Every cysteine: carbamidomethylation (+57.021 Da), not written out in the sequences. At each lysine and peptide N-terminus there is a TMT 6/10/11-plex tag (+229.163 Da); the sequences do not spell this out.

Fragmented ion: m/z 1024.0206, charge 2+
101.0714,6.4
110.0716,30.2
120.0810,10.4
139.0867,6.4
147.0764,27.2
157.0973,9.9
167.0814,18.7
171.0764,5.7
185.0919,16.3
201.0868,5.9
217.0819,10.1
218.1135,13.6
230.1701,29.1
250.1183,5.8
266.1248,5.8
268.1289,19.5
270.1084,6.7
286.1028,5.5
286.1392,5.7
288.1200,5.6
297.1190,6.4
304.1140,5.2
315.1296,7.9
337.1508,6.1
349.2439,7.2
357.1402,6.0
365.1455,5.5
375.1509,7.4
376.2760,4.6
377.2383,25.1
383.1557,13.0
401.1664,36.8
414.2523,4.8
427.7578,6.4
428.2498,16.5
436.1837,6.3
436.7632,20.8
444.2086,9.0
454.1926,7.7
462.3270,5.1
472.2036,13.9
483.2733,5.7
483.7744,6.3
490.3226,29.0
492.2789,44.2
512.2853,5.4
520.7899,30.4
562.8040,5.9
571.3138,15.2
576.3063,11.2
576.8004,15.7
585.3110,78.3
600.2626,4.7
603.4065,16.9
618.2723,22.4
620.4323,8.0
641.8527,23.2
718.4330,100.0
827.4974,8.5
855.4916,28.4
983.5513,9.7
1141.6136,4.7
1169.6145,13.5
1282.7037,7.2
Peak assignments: {"y1": 147.08, "y2": 218.11, "y6": 618.27, "b1": 377.24, "b2": 490.32, "b3": 603.41, "b4": 718.43, "b5": 855.49, "b6": 983.55, "b8": 1169.61, "b8^2": 585.31, "b9": 1282.70, "b9^2": 641.85, "y2-17": 201.09, "y3-18": 315.13, "y6-18": 600.26, "b8-18^2": 576.31, "b8-17^2": 576.80, "a1": 349.24, "a2": 462.33, "a5": 827.50, "a8": 1141.61, "int(PS-28)": 157.10, "int(PS-18)": 167.08, "int(PS)": 185.09, "int(TD)": 217.08, "int(HQ)": 266.12, "int(PST-18)": 268.13, "int(TDA-18)": 270.11, "int(STD-18)": 286.10, "int(PST)": 286.14, "int(TDA)": 288.12, "int(STD)": 304.11, "int(STDA)": 375.15, "int(PSTD)": 401.17, "int(PSTDA)": 472.20, "Imm-Q": 101.07, "Imm-H": 110.07, "Imm-F": 120.08, "cleaved tag": 230.17}
Peptide: FLLDHQGELFPSTDAQ [99%]
PTMs: only the fixed ones; Monoisotopic mass: 2046.0261 Da; Precursor mass error: +0.3 ppm; Bonds covered: 11 of 15; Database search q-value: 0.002; Source protein: Rho GTPase-activating protein 1 (Arhgap1, Q5FWK3); Species: Mus musculus; Measured neutral mass: 2046.027 Da

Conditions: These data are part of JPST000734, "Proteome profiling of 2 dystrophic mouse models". Sample: Mus musculus. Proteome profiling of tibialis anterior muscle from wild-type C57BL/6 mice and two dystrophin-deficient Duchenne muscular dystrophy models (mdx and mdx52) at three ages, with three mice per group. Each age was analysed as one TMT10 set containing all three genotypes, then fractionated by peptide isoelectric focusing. The sample: strain: C57BL/6 background; material: tibialis anterior muscle; health: mixed: healthy and Duchenne muscular dystrophy models; time: 16 weeks of age; multiplexed genotypes: wild type, mdx, mdx52 (3 mice each); fraction: IEF fraction 12. The peptides result from digestion with trypsin. Mass spectrometer: Q Exactive. Fragmentation method: HCD.